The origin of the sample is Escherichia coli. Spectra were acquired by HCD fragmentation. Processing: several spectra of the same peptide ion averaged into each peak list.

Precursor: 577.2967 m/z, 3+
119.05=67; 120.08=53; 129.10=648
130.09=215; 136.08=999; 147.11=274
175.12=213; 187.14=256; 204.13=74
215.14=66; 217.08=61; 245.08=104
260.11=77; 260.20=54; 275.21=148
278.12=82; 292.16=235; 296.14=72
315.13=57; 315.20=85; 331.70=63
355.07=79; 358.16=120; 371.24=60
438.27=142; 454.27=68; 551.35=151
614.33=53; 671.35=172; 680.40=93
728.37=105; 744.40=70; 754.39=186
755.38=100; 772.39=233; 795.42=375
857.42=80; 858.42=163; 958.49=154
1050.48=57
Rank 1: TLRENGTYN(deam)EIYKK [almost certain, 99%]
Molecular formula: C76H120N20O26; Bond coverage: 11 of 13; Source protein: Glutamine-binding periplasmic protein (glnH, P0AEQ3); Protein positions: 228-241
Peak assignments: 147.11: y1 | 275.21: y2 | 438.27: y3 | 551.35: y4 | 680.40: y5 | 795.42: y6 | 958.49: y7 | 215.14: b2 | 371.24: b3 | 614.33: b5 | 671.35: b6 | 772.39: b7 | 1050.48: b9 | 129.10: y1-H2O | 130.09: y1-NH3 | 331.70: y5-H2O++ | 754.39: b7-H2O | 187.14: a2 | 744.40: a7 | 217.08: int. N(deam)E-CO | 245.08: int. N(deam)E | 292.16: int. YK | 358.16: int. N(deam)EI | 136.08: imm Y | 755.38: b7-H2O 13C